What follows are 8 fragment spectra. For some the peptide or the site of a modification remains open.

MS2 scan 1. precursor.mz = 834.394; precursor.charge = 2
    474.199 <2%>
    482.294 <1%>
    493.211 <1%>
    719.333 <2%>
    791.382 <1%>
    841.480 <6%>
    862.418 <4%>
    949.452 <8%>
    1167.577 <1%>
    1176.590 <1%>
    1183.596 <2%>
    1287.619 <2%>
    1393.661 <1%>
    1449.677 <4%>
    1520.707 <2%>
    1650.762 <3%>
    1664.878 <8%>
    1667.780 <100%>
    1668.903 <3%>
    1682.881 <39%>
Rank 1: FAGSENLSAFSC[Carbamidomethyl]LHK, 0.90
Modifications: carbamidomethylation on C12
Intensity explained: 64%
Backbone bonds with an ion: 5 of 14
Order taken from the database: G3-L7, F10-K15
Ion assignments: 474.20 (b5-H2O), 719.33 (b7), 791.38 (y6), 862.42 (y7), 949.45 (y8), 1287.62 (y11-H2O), 1449.68 (y13), 1520.71 (y14), 1667.78 (precursor)

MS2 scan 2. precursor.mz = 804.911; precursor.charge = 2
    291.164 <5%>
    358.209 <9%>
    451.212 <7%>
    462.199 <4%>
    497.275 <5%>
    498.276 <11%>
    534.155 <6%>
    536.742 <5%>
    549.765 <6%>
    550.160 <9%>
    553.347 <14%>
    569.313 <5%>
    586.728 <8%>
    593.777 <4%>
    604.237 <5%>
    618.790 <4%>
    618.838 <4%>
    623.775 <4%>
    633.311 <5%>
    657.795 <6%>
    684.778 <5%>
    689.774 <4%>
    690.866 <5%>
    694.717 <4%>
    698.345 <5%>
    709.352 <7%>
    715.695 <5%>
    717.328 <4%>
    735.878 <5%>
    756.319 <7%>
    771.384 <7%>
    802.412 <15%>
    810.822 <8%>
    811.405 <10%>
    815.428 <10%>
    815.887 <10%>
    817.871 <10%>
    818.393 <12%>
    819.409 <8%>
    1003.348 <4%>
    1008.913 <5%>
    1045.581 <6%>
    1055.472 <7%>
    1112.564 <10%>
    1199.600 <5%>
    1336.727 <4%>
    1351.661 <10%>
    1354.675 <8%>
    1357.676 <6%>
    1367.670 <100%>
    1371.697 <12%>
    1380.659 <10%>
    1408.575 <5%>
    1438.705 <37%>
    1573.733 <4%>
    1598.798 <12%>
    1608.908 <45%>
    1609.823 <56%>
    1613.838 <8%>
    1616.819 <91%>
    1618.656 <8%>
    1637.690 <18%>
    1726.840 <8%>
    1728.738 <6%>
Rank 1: GIAPASPMLGNAGNPNK, 0.90
Modifications: none
Intensity explained: 23%
Backbone bonds with an ion: 6 of 16
Order taken from the database: G1-I2, P4-A5, P7-L9, G10-N14, P15-K17
Ion assignments: 358.21 (y3), 497.28 (b6), 771.38 (y8), 1112.56 (y11), 1199.60 (y12), 1367.67 (y14), 1438.71 (y15)

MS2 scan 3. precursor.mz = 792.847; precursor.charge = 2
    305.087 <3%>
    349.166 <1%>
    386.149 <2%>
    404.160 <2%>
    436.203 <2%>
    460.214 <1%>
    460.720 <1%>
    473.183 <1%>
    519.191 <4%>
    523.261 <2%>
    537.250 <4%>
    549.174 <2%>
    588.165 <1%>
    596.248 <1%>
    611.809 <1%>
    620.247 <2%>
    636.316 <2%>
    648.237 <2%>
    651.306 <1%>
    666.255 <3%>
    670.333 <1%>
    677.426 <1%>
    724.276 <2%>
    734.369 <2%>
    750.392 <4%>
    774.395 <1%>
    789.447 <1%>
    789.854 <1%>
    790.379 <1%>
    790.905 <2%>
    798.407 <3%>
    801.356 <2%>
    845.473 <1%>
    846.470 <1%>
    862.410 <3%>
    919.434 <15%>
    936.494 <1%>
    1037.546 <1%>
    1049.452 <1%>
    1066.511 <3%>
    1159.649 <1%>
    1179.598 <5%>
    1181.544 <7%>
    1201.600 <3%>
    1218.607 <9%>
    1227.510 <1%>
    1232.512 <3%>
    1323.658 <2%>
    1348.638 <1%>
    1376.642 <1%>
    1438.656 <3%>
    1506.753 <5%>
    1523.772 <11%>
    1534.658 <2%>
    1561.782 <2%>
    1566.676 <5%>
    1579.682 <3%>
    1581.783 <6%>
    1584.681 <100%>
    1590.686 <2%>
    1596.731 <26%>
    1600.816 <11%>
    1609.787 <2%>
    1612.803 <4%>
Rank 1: C[Carbamidomethyl]GSVDFGPEVTSSDK, 0.99
Modifications: carbamidomethylation on C1
Intensity explained: 51%
Backbone bonds with an ion: 9 of 14
Order taken from the database: C1-S3, P8-E9, S13-K15
Ion assignments: 305.09 (b3), 349.17 (y3), 386.15 (b4-H2O), 404.16 (b4), 436.20 (y4), 460.21 (y9²⁺), 460.72 (y9²⁺ 13C), 519.19 (b5), 537.25 (y5), 636.32 (y6), 648.24 (b6-H2O), 666.26 (b6), 862.41 (y8), 919.43 (y9), 1066.51 (y10), 1181.54 (y11), 1584.68 (precursor)

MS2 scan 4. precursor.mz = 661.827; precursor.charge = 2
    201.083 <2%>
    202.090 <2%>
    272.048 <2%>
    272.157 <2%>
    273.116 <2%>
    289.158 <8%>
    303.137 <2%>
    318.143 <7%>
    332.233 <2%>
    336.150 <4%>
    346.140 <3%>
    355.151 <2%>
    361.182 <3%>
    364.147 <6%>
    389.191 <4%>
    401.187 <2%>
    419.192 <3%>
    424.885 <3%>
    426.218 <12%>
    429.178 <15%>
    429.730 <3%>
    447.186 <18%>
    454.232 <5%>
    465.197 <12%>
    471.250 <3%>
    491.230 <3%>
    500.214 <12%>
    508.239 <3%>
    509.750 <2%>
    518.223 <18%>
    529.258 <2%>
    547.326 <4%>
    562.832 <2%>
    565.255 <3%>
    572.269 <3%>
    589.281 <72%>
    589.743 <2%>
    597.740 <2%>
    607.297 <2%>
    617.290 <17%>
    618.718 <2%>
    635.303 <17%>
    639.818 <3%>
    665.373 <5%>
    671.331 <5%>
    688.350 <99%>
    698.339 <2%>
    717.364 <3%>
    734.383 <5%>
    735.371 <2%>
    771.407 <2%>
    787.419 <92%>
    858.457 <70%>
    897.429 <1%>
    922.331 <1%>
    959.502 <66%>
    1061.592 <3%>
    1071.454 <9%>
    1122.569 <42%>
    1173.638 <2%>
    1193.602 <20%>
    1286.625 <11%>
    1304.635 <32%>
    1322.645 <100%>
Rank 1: EAYTAVVYHNR, 0.99
Modifications: none
Intensity explained: 80%
Backbone bonds with an ion: 9 of 10
Order taken from the database: N10-R11
Ion assignments: 201.08 (b2), 272.16 (internal-TAV), 289.16 (y2), 336.15 (a3), 346.14 (b3-H2O), 364.15 (b3), 426.22 (y3), 429.73 (y7²⁺), 447.19 (b4-H2O), 465.20 (b4), 471.25 (y8-H2O²⁺), 518.22 (b5-H2O), 589.28 (y4), 617.29 (b6-H2O), 635.30 (b6), 671.33 (y5-NH3), 688.35 (y5), 787.42 (y6), 858.46 (y7), 897.43 (b8), 959.50 (y8), 1122.57 (y9), 1193.60 (y10), 1322.65 (precursor)

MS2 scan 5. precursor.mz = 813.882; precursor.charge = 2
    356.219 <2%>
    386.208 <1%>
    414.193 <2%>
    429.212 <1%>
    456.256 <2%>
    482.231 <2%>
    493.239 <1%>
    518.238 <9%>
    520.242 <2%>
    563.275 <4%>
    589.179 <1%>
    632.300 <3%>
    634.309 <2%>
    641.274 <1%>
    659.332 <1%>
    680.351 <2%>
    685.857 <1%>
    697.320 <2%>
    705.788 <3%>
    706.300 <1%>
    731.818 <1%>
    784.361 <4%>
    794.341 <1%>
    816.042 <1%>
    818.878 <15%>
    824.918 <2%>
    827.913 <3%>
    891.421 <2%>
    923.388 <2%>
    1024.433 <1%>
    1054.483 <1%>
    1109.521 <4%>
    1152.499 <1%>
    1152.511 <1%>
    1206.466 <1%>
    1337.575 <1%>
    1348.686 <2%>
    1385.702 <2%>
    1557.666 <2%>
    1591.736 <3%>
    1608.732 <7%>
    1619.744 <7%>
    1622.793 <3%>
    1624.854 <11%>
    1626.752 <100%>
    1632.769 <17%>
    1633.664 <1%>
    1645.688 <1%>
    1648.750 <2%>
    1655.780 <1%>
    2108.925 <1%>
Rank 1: GHSSLTNSPLDPNC[Carbamidomethyl]K, 0.90
Modifications: carbamidomethylation on C14
Intensity explained: 50%
Backbone bonds with an ion: 4 of 14
Order taken from the database: G1-L5, T6-N7, P9-D11, P12-K15
Ion assignments: 482.23 (b5), 518.24 (y4), 697.32 (b7), 731.82 (b14-H2O²⁺), 784.36 (b8), 1109.52 (b11), 1626.75 (precursor)

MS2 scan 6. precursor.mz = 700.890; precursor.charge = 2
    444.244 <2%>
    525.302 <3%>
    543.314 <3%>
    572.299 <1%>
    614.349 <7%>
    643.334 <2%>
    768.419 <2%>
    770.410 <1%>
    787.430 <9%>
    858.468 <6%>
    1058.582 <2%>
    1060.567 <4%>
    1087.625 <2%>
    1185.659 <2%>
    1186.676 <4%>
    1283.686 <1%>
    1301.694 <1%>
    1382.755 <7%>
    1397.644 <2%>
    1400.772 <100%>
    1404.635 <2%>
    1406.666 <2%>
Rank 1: KSPSTINPGTLASK, 0.60
Ion assignments: 614.35 (b6), 770.41 (y8-NH3), 787.43 (y8), 1185.66 (y12), 1400.77 (precursor)

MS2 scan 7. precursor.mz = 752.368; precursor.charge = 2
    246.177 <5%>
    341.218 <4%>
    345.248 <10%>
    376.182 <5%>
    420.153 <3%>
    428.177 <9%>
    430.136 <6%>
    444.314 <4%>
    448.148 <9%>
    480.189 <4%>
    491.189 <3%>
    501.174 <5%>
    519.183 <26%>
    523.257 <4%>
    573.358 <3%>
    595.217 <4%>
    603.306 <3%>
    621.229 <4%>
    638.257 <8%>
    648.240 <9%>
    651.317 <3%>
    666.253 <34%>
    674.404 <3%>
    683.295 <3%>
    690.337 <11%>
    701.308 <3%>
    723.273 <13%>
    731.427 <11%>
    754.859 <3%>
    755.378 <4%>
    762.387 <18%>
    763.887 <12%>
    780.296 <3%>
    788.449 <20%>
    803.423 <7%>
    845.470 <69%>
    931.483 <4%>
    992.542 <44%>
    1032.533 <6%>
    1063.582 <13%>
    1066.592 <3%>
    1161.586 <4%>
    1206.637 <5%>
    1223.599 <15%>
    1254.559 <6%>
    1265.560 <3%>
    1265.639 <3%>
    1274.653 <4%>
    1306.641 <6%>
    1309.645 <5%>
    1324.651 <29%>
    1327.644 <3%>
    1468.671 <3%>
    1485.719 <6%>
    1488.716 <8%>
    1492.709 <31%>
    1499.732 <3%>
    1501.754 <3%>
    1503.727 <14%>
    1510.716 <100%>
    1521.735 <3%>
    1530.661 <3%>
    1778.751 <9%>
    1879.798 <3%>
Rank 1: NDLETQISNLNDK, 0.90
Modifications: none
Intensity explained: 9%
Backbone bonds with an ion: 8 of 12
Order taken from the database: N1-D2, N9-L10, N11-K13
Ion assignments: 376.18 (y3), 603.31 (y5), 683.30 (b6-H2O), 690.34 (y6), 701.31 (b6), 803.42 (y7), 931.48 (y8), 1032.53 (y9), 1161.59 (y10), 1274.65 (y11), 1503.73 (precursor)

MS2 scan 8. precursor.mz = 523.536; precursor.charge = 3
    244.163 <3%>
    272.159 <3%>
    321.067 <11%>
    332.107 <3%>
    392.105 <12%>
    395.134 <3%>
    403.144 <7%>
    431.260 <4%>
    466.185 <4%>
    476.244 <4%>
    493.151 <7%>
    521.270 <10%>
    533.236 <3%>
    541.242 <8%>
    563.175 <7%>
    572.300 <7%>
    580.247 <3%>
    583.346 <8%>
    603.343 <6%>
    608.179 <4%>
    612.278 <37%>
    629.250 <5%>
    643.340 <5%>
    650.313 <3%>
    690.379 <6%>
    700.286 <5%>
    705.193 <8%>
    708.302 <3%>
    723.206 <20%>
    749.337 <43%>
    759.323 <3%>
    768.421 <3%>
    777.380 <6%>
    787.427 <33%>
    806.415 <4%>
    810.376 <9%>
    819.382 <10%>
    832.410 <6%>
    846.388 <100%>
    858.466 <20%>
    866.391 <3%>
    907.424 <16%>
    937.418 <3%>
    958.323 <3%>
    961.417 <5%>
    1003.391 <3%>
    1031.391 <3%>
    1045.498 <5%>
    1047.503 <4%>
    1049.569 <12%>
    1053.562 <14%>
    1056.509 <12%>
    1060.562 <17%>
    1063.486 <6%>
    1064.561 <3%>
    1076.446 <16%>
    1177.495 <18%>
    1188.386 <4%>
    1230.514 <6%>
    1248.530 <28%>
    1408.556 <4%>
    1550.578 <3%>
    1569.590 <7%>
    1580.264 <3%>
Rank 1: C[Carbamidomethyl]C[Carbamidomethyl]RDQGEEEEEK, 0.60
Ion assignments: 321.07 (b2), 1230.51 (y10-H2O), 1248.53 (y10), 1408.56 (y11)

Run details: Species: Mus musculus. The digesting enzyme was trypsin. Spectra from timsTOF Pro 2. Fragments with a clear isotope pattern were recalculated as singly charged ions.